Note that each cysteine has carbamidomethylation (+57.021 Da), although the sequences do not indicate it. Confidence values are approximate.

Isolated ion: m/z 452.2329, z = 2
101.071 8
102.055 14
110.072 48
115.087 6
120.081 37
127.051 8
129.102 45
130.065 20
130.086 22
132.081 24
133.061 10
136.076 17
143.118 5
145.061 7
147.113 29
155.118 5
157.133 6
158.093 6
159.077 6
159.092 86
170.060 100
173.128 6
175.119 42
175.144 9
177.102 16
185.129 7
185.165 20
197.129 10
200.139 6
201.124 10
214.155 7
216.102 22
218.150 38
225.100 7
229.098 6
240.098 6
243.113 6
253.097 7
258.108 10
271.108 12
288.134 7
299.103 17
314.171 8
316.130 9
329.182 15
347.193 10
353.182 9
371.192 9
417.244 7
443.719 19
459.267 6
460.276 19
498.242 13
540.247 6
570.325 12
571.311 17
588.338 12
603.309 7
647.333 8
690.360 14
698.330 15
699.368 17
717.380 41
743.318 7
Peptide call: WEQIEAK
P(correct): 0.99
Molecular formula: C41H62N10O13
Matched intensity: 44%
Backbone bonds with an ion: 6 of 6
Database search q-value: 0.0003
Protein: Ribonuclease E (rne, P71905)
Residues: 523-529
Taxon: Mycobacterium tuberculosis
Neutral mass: 902.451 Da
Assigned peaks: 159.092 = W immonium, 129.102 = y1-18, 717.380 = y6, 218.150 = y2, 147.113 = y1, 130.086 = y1-17, 460.276 = y4, 443.719 = prec-17^2, 571.311 = y5-17, 699.368 = y6-18, 329.182 = y3-18, 102.055 = E immonium, 588.338 = y5, 570.325 = y5-18, 347.193 = y3, 201.124 = y2-17, 353.182 = int. EQI-18, 371.192 = int. EQI, 316.130 = b2, 314.171 = int. IEA, 101.071 = Q immonium, 288.134 = a2, 200.139 = y2-18, 540.247 = b4-17

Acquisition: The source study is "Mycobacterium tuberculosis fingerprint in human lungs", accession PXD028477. Organisms in this study: Homo sapiens and Mycobacterium tuberculosis H37Rv. enzyme=trypsin. Which instrument? Q Exactive HF-X.